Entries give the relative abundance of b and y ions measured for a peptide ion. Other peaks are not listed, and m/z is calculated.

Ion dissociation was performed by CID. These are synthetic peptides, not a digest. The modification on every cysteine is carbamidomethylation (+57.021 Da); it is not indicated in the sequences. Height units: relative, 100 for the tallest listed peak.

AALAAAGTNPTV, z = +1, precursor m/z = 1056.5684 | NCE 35
    316.187 4 <y3>
    327.203 2 <b4>
    398.240 7 <b5>
    430.230 5 <y4>
    469.277 15 <b6>
    526.298 9 <b7>
    531.277 2 <y5>
    588.299 14 <y6>
    627.346 18 <b8>
    659.336 42 <y7>
    730.373 21 <y8>
    741.389 100 <b9>
    801.410 10 <y9>
    838.442 8 <b10>
    914.494 7 <y10>
    939.489 20 <b11>
    985.531 2 <y11>

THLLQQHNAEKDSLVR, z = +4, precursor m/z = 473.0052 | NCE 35
    137.597 1 <y2 2+>
    175.119 3 <y1>
    194.139 1 <y3 2+>
    233.145 1 <b4 2+>
    237.655 1 <y4 2+>
    239.114 20 <b2>
    239.813 3 <y6 3+>
    274.187 7 <y2>
    286.824 1 <b7 3+>
    295.169 1 <y5 2+>
    297.174 1 <b5 2+>
    306.507 1 <y8 3+>
    344.521 1 <y9 3+>
    348.518 1 <b9 3+>
    352.198 9 <b3>
    359.216 4 <y6 2+>
    361.203 1 <b6 2+>
    387.271 5 <y3>
    390.207 5 <y10 3+>
    391.532 1 <b10 3+>
    423.738 1 <y7 2+>
    429.733 4 <b7 2+>
    432.893 2 <y11 3+>
    434.230 2 <b11 3+>
    465.282 1 <b4>
    474.303 1 <y4>
    475.580 1 <y12 3+>
    486.754 3 <b8 2+>
    501.583 4 <b13 3+>
    513.274 24 <y13 3+>
    516.278 11 <y9 2+>
    522.273 4 <b9 2+>
    539.278 2 <b14 3+>
    550.969 100 <y14 3+>
    572.301 2 <b15 3+>
    584.807 12 <y10 2+>
    586.794 13 <b10 2+>
    589.330 18 <y5>
    593.341 2 <b5>
    596.655 3 <y15 3+>
    648.836 6 <y11 2+>
    650.841 6 <b11 2+>
    708.355 2 <b12 2+>
    712.866 8 <y12 2+>
    717.425 2 <y6>
    721.399 2 <b6>
    751.871 1 <b13 2+>
    769.408 2 <y13 2+>
    808.413 1 <b14 2+>
    825.950 1 <y14 2+>
    846.468 1 <y7>
    858.458 1 <b7>
    917.505 1 <y8>
    972.501 1 <b8>
    1031.548 1 <y9>
    1043.538 1 <b9>
    1168.607 1 <y10>
    1172.581 1 <b10>

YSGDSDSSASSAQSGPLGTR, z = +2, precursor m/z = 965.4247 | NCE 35
    276.167 1 <y2>
    308.124 1 <b3>
    333.188 17 <y3>
    423.151 8 <b4>
    446.272 3 <y4>
    487.257 1 <y10 2+>
    510.183 4 <b5>
    530.773 1 <y11 2+>
    543.325 27 <y5>
    566.291 1 <y12 2+>
    600.346 66 <y6>
    625.210 15 <b6>
    653.323 2 <y14 2+>
    687.378 98 <y7>
    710.837 2 <y15 2+>
    712.242 6 <b7>
    754.353 5 <y16 2+>
    799.274 12 <b8>
    815.437 62 <y8>
    840.377 21 <y18 2+>
    870.311 29 <b9>
    883.893 7 <y19 2+>
    886.474 51 <y9>
    957.343 3 <b10>
    973.506 56 <y10>
    1044.375 11 <b11>
    1060.538 100 <y11>
    1115.412 16 <b12>
    1131.575 50 <y12>
    1218.607 36 <y13>
    1243.471 27 <b13>
    1305.639 42 <y14>
    1330.503 19 <b14>
    1387.524 8 <b15>
    1420.666 16 <y15>
    1484.577 1 <b16>
    1507.698 16 <y16>
    1597.661 20 <b17>
    1622.725 1 <y17>
    1654.683 3 <b18>
    1679.747 1 <y18>
    1755.730 5 <b19>

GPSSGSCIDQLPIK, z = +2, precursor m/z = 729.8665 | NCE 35
    242.114 6 <b3>
    260.197 4 <y2>
    329.146 3 <b4>
    357.250 100 <y3>
    386.167 4 <b5>
    470.334 42 <y4>
    473.199 3 <b6>
    537.287 2 <y9 2+>
    565.797 1 <y10 2+>
    598.392 41 <y5>
    609.313 4 <y11 2+>
    633.230 4 <b7>
    652.829 6 <y12 2+>
    701.356 15 <y13 2+>
    713.419 65 <y6>
    746.314 9 <b8>
    826.503 36 <y7>
    861.341 31 <b9>
    986.534 43 <y8>
    989.399 16 <b10>
    1073.566 40 <y9>
    1102.483 51 <b11>
    1130.587 41 <y10>
    1199.536 6 <b12>
    1217.620 30 <y11>
    1304.651 14 <y12>
    1312.620 16 <b13>

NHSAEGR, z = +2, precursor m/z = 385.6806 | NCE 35
    175.119 3 <y1>
    232.140 36 <y2>
    252.109 73 <b2>
    260.130 1 <y5 2+>
    270.114 1 <b5 2+>
    328.659 30 <y6 2+>
    339.141 9 <b3>
    361.183 4 <y3>
    410.178 1 <b4>
    432.220 22 <y4>
    519.252 100 <y5>
    539.221 23 <b5>
    596.242 1 <b6>
    656.311 1 <y6>

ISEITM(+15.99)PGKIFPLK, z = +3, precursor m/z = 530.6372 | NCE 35
    201.123 8 <b2>
    260.197 1 <y2>
    309.205 1 <y5 2+>
    330.166 3 <b3>
    357.250 1 <y3>
    373.252 1 <y6 2+>
    401.763 1 <y7 2+>
    443.250 2 <b4>
    450.289 3 <y8 2+>
    487.255 1 <b9 2+>
    504.318 1 <y4>
    523.807 3 <y9 2+>
    544.298 1 <b5>
    574.331 20 <y10 2+>
    617.331 1 <b11 2+>
    617.402 1 <y5>
    630.873 28 <y11 2+>
    665.857 1 <b12 2+>
    691.333 1 <b6>
    695.394 100 <y12 2+>
    738.910 66 <y13 2+>
    745.497 5 <y6>
    788.386 1 <b7>
    802.519 1 <y7>
    845.407 1 <b8>
    899.571 1 <y8>
    973.502 1 <b9>
    1046.607 1 <y9>
    1086.586 1 <b10>
    1147.654 1 <y10>
    1233.655 1 <b11>